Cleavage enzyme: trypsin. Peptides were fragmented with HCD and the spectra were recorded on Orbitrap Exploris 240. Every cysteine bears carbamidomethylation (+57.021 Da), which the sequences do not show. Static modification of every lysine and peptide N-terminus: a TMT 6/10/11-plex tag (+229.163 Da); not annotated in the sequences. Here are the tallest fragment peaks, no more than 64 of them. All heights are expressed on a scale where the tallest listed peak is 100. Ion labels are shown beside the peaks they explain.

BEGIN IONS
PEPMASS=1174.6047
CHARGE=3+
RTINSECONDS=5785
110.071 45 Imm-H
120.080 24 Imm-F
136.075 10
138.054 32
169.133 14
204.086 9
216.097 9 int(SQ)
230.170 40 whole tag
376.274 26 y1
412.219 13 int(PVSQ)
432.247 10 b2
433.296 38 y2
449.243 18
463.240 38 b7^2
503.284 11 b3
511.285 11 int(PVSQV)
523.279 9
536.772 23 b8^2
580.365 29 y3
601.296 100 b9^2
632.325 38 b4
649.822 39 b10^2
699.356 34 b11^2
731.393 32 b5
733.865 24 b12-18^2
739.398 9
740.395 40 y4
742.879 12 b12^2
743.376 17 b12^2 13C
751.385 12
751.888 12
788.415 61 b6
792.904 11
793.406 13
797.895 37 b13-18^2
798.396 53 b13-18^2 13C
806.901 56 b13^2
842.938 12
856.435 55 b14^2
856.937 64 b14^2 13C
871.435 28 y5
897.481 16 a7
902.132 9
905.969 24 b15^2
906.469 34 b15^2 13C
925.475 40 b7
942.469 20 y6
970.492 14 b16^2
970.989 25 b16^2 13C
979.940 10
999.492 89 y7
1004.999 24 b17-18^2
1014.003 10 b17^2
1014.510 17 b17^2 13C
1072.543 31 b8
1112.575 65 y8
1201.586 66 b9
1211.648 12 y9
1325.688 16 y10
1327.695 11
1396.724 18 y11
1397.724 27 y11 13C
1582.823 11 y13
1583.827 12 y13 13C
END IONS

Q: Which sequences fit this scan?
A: AMAEVGHFEPVSQVVESVANVIGAMCFGK 99%

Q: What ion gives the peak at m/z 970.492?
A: The ion at m/z 970.492 is b16^2, corresponding to the first 16 residues (AMAEVGHFEPVSQVVE), charge 2+.

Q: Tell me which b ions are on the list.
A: b2, b3, b4, b5, b6, b7, b8, b9, b10, b11, b12, b13, b14, b15, b16 and b17.

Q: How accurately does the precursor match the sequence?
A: Expected m/z 1174.6047; deviation 0.0 ppm.